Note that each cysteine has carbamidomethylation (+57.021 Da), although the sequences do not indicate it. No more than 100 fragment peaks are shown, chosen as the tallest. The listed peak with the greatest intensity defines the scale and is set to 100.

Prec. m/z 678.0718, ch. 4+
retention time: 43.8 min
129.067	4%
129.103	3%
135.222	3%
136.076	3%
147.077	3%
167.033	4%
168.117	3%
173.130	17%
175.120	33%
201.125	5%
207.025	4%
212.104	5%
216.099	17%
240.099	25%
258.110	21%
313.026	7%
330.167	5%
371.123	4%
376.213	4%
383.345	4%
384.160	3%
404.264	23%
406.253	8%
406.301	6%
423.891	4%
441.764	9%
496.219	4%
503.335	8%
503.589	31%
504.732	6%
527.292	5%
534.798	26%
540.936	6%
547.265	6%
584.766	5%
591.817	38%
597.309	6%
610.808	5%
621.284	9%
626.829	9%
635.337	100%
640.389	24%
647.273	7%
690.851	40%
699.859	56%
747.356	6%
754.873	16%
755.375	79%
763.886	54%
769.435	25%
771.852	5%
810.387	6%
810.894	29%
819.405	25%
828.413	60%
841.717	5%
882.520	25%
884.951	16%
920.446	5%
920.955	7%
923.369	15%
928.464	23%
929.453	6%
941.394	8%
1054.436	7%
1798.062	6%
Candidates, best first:
  [+42.0106]-CSQVSSYSLEQESNGEIEHVTKR	0.99
Chemical formula: C111H177N33O44S
Calculated mass: 2708.2348 Da
Error: +8.6 ppm
Intensity explained: 77%
Backbone bonds with an ion: 14 of 22
Protein's organism: Homo sapiens
Neutral mass: 2708.258 Da
Matched peaks: 136.08 is Imm-Y, 173.13 is internal SL-CO, 175.12 is y1, 201.13 is internal SL, 216.10 is internal SQ, 240.10 is internal EQ-H2O, 258.11 is internal EQ, 330.17 is internal SLE, 376.21 is y6-H2O^2+, 404.26 is y3, 423.89 is y11^3+, 441.76 is y7^2+, 503.34 is y4, 534.80 is y9^2+, 591.82 is y10^2+, 626.83 is y11-NH3^2+, 635.34 is y11^2+, 640.39 is y5, 690.85 is y12-H2O^2+, 699.86 is y12^2+, 754.87 is y13-H2O^2+, 755.38 is y13-NH3^2+, 763.89 is y13^2+, 769.44 is y6, 819.41 is y14-H2O^2+, 828.41 is y14^2+, 882.52 is y7, 884.95 is y15^2+, 923.37 is b8-H2O, 928.46 is y16^2+

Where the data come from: Material from Homo sapiens was analysed. Fragmentation method: HCD.